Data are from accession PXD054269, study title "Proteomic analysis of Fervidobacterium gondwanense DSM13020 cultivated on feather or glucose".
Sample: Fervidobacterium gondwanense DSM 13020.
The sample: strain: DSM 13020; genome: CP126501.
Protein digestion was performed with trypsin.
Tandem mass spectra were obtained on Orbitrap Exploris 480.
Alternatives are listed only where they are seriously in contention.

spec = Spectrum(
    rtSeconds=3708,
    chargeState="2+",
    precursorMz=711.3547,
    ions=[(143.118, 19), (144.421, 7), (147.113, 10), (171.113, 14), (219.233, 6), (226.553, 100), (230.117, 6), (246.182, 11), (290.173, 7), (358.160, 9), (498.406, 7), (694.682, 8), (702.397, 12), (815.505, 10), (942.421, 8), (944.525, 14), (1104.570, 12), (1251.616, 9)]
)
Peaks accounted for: y(1)+ +K at 147.113 | y(2)+ +V at 246.182 | y(6)+ at 702.397 | y(8)+ +EI at 944.525 | y(9)+ +C[Carbamidomethyl] at 1104.570 | y(10)+ +M[Oxidation] at 1251.616 | b(2)+ +AV at 171.113 | a(2)+ at 143.118 | internal EID at 358.160
Ranking: {"AVM[Oxidation]C[Carbamidomethyl]EIDELVVK": 0.99}
Mods: oxidation on M3 and carbamidomethylation on C4
Molecular formula: C60H104N14O21S2
Monoisotopic mass: 1420.6942 Da
Precursor error: +0.5 ppm
Intensity explained: 41%
Bond coverage: 6 of 11
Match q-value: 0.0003
From protein: Polyamine aminopropyltransferase (speE, A0A1M7SWV7)
Residues: 112-123
Protein's organism: Fervidobacterium gondwanense